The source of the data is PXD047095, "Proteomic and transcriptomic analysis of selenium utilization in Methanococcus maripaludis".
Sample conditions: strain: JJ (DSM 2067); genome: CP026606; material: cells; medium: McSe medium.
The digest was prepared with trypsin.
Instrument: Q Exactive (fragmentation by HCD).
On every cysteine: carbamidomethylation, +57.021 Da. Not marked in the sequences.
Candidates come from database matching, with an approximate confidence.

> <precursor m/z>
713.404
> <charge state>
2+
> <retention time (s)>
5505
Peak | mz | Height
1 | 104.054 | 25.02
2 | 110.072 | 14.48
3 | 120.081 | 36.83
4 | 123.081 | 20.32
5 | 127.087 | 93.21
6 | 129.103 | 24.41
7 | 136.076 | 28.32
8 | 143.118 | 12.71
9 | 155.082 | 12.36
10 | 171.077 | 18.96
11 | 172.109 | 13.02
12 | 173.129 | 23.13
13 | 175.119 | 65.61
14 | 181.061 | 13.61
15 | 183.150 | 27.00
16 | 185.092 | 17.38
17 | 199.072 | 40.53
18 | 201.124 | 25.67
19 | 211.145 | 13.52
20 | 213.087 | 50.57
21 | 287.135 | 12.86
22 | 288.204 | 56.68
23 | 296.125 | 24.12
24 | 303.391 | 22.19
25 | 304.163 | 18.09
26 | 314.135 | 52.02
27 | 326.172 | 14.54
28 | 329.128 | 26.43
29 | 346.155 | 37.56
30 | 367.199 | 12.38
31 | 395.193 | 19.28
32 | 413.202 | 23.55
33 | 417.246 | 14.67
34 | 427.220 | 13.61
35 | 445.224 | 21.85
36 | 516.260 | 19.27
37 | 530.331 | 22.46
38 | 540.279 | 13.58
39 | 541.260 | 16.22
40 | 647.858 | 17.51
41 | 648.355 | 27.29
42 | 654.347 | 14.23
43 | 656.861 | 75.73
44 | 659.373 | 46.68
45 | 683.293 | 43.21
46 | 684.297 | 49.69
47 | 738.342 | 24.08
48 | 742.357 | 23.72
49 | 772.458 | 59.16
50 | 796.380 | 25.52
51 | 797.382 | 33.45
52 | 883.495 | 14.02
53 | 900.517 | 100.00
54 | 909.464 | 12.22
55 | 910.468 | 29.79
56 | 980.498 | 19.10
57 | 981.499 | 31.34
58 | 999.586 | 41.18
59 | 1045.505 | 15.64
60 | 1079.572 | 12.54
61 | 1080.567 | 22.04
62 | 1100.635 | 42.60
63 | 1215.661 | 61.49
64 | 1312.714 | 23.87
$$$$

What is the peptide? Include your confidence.
IPDTVQIEIELR
Confidence in the match: almost certain
Runners-up: -

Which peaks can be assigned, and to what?
y7 (900.517), y11++ (656.861), y1 (175.119), y10 (1215.661), y6 (772.458), y2 (288.204), internal PDT (314.135), y5 (659.373), y9 (1100.635), y8 (999.586), y11-H2O++ 13C (648.355), a2 (183.150), internal PDT-H2O (296.125), y11 (1312.714), internal PDTV (413.202), y4 (530.331), y11-H2O++ (647.858), internal PDTVQ (541.260), y3 (417.246), b3 (326.172), b6 (654.347), y7-NH3 (883.495), b4 (427.220), b2 (211.145)

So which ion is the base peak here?
The signal at m/z 900.517 is annotated y7: the last 7 residues (QIEIELR), charge 1+.

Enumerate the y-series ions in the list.
y1, y2, y3, y4, y5, y6, y7, y8, y9, y10 and y11.

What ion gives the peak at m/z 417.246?
The peak at m/z 417.246 comes from y3, that is, the last 3 residues (ELR), charge 1+.